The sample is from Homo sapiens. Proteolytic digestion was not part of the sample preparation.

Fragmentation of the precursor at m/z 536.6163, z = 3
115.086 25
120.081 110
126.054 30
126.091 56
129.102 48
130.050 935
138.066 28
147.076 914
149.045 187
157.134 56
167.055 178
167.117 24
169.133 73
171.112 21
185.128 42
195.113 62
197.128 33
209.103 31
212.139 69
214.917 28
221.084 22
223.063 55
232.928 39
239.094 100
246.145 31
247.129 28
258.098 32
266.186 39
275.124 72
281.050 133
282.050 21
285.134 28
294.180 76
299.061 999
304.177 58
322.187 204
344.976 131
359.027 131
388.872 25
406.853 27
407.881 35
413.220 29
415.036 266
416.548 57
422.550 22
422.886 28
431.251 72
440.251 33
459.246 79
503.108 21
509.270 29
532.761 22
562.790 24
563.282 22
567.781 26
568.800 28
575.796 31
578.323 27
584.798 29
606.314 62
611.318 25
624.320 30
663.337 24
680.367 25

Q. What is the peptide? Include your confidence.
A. LAHHFGKEFTPPVQ, confident, 99%

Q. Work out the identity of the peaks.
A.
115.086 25 ?
120.081 110 imm. F
126.054 30 ?
126.091 56 ?
129.102 48 ?
130.050 935 y1-NH3
138.066 28 ?
147.076 914 y1
149.045 187 ?
157.134 56 a2
167.055 178 ?
167.117 24 b2-H2O
169.133 73 int PV-CO
171.112 21 ?
185.128 42 b2
195.113 62 int PP
197.128 33 int PV
209.103 31 int AH
212.139 69 ?
214.917 28 ?
221.084 22 ?
223.063 55 ?
232.928 39 ?
239.094 100 ?
246.145 31 y2
247.129 28 int HH-CO
258.098 32 ?
266.186 39 ?
275.124 72 int HH
281.050 133 ?
282.050 21 ?
285.134 28 int HF
294.180 76 int PPV
299.061 999 ?
304.177 58 b3-H2O
322.187 204 b3
344.976 131 ?
359.027 131 ?
388.872 25 ?
406.853 27 ?
407.881 35 ?
413.220 29 ?
415.036 266 ?
416.548 57 ?
422.550 22 ?
422.886 28 ?
431.251 72 a4
440.251 33 y4
459.246 79 b4
503.108 21 ?
509.270 29 ?
532.761 22 ?
562.790 24 ?
563.282 22 ?
567.781 26 ?
568.800 28 ?
575.796 31 b10-H2O^2
578.323 27 a5
584.798 29 b10^2
606.314 62 b5
611.318 25 ?
624.320 30 b11-H2O^2
663.337 24 b6
680.367 25 ?